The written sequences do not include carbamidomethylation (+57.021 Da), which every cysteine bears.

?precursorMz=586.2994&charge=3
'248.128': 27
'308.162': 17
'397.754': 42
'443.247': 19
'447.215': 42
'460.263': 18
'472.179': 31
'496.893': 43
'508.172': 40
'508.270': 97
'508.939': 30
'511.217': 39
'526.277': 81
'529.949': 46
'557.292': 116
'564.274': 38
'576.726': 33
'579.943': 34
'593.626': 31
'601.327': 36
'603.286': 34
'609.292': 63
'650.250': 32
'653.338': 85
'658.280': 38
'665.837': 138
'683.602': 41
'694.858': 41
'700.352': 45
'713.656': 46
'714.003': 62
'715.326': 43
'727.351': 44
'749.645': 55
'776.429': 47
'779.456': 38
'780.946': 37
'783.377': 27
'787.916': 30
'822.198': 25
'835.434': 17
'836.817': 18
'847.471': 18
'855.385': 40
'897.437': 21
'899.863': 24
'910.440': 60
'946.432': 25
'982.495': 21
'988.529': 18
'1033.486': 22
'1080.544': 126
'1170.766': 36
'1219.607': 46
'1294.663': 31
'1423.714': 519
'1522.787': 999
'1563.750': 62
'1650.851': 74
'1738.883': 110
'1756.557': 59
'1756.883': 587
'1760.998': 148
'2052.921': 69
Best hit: SFVEK[hydroxyisobutyryl]VAQEQGSHPK
Probability: 0.80
Could also be: something else [0.20]
Observed mass: 1755.876 Da
Identified fragments: 447.22 is y8-17^2 | 508.27 is y13^3 | 557.29 is y14^3 | 653.34 is y6 | 776.43 is b6 | 835.43 is y14^2 | 910.44 is y8 | 1080.54 is y10 | 1294.66 is y11 | 1423.71 is y12 | 1522.79 is y13 | 1756.88 is precursor

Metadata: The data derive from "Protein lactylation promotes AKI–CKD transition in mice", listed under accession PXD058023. The sample was sourced from Mus musculus. Experimental condition: material: kidney. Digest: trypsin. The mass spectrometer used for acquisition was timsTOF Pro. Peaks come from MaxQuant's processed lists, in which most multiply charged fragments are given as 1+.